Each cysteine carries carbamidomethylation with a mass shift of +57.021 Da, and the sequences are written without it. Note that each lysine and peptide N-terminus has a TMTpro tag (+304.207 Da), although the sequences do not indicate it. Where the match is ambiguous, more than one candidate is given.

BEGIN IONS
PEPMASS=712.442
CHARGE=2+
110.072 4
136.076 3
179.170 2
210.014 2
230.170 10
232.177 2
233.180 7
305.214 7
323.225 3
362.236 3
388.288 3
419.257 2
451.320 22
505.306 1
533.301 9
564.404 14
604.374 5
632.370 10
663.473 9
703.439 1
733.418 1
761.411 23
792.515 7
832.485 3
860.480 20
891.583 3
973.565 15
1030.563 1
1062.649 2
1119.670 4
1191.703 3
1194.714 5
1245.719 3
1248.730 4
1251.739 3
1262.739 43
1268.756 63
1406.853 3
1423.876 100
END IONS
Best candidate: GGNVEVLK
Confidence: 99%
Mods: only the fixed ones | Molecular formula: C51[13C]14H112N12[15N]4O18 | Theoretical neutral mass: 1422.8692 Da | Backbone bonds with an ion: 7 of 7 | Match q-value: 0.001 | Species: Python bivittatus | Neutral mass: 1422.869 Da | Stretches of unproven order: none
Fragment assignments: 305.214: tag ion | 362.236: b1 | 419.257: b2 | 451.320: y1 | 505.306: a3 | 533.301: b3 | 564.404: y2 | 604.374: a4 | 632.370: b4 | 663.473: y3 | 703.439: p-H2O 2+ | 733.418: a5 | 761.411: b5 | 792.515: y4 | 832.485: a6 | 860.480: b6 | 891.583: y5 | 973.565: b7 | 1062.649: y7 | 1423.876: p

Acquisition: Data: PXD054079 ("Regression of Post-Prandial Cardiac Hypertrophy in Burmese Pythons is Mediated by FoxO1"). Organism of origin: Python bivittatus. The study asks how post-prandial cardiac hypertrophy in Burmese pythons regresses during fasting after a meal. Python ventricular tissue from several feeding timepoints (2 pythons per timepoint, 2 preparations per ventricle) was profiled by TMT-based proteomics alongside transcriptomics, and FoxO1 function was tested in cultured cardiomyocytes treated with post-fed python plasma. The sample: material: heart ventricle tissue; mixed: pooled feeding timepoints (TMT multiplex). Protease for the digest: trypsin. Spectrometer: Q Exactive HF-X. Fragments with a clear isotope pattern were recalculated as singly charged ions.